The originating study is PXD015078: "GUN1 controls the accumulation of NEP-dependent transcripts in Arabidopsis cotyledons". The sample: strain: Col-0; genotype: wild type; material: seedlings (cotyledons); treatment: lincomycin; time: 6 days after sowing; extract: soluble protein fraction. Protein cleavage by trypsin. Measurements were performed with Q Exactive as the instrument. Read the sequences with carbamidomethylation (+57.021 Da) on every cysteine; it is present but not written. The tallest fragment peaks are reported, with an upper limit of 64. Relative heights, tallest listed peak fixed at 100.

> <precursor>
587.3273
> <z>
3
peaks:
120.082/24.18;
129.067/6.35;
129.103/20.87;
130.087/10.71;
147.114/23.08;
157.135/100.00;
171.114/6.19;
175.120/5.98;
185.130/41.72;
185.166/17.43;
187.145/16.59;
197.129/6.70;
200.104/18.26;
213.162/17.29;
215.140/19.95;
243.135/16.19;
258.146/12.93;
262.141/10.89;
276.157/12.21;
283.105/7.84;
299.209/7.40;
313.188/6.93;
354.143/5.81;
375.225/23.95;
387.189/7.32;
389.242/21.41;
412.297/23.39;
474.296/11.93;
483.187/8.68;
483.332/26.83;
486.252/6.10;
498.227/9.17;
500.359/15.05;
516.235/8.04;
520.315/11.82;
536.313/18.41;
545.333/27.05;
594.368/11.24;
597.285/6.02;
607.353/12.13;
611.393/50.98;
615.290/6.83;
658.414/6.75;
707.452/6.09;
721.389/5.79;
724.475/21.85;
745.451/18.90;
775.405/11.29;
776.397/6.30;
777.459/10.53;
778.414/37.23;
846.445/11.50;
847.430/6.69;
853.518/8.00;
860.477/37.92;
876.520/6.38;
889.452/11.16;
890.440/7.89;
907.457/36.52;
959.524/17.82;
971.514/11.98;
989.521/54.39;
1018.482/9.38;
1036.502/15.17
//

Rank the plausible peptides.
KAVIAQLEEGNAFLEK [99%]

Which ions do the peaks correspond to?
y1: 147.114
y2: 276.157
y3: 389.242
y4: 536.313
y5: 607.353
y6: 721.389
y7: 778.414
y8: 907.457
y9: 1036.502
b3: 299.209
b4: 412.297
b5: 483.332
b6: 611.393
b7: 724.475
b8: 853.518
y1-H2O: 129.103
y1-NH3: 130.087
y2-H2O: 258.146
y8-H2O: 889.452
y8-NH3: 890.440
y9-H2O: 1018.482
b6-NH3: 594.368
b7-NH3: 707.452
internal-IAQ: 313.188
immonium F: 120.082

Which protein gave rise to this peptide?
Glutathione S-transferase U17 (GSTU17, Q9FUS8), residues 125 to 140; number of other genes with the same peptide: 3.

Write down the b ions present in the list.
b3, b4, b5, b6, b7 and b8.

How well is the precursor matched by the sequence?
theoretical_mz=587.3245; error=+4.8 ppm.